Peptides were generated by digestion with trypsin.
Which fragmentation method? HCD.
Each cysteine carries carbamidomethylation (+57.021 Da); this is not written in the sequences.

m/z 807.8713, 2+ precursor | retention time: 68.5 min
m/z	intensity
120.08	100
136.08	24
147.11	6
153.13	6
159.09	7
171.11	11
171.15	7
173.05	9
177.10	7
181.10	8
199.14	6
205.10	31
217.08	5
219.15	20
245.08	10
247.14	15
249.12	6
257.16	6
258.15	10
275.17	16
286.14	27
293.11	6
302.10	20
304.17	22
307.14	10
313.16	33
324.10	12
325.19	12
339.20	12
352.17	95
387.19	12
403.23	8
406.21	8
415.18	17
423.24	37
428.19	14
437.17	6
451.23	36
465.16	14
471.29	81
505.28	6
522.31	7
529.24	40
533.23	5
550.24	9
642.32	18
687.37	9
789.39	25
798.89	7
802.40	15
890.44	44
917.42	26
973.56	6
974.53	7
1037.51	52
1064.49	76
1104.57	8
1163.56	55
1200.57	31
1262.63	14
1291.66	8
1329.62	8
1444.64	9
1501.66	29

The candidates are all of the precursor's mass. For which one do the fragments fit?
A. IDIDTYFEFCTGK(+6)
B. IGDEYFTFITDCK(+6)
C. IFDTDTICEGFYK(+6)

Final answer: B, IGDEYFTFITDCK(+6). b and y ion matches: 3 for A, 15 for B and 2 for C.

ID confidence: highly likely, 90%
Fragment matches: imm. F = 120.08; y8 = 1037.51; y7 = 890.44; y4 = 529.24; y2 = 313.16; y9 = 1200.57; y12 = 1501.66; b3 = 286.14; y6 = 789.39; imm. Y = 136.08; internal-GDE = 302.10; y5 = 642.32; b4 = 415.18; y3 = 428.19; internal-GDEY = 465.16; a4 = 387.19; b2 = 171.11; a3 = 258.15; y11 = 1444.64; y10 = 1329.62; y1 = 153.13